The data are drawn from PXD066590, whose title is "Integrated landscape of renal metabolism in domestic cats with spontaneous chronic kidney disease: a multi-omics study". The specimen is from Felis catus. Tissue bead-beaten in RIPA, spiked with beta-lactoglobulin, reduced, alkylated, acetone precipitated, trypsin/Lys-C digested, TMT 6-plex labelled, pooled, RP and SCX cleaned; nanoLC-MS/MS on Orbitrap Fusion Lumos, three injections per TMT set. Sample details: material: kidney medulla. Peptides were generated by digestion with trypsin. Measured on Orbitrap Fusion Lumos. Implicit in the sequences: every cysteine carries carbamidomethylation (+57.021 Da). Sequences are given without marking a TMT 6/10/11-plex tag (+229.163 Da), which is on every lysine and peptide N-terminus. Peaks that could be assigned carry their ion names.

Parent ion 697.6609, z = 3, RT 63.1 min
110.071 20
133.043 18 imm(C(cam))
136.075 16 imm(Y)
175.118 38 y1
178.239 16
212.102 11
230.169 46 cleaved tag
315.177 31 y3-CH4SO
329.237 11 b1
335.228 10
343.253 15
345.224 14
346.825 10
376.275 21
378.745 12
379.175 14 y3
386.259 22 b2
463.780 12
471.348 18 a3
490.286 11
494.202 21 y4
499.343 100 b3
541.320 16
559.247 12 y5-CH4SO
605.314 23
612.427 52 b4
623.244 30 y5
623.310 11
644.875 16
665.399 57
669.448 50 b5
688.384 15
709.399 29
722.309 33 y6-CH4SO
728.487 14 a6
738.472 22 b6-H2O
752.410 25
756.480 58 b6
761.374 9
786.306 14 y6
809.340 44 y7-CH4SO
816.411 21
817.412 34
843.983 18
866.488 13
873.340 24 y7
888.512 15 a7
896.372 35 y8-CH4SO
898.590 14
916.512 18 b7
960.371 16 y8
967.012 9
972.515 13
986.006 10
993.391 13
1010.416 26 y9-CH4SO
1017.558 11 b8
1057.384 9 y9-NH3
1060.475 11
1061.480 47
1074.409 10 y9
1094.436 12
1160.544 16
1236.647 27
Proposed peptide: VGLIGSCTNSSYEDM[Oxidation]GR (confident)
Calculated mass: 2089.9611 Da | Error: -0.1 ppm | Matched intensity: 58% | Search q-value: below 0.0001 | Protein: Aconitate hydratase, mitochondrial (ACO2, A0ABI8ADN6) | Precursor neutral mass: 2089.961 Da | Residues the ladder does not order: M15-G16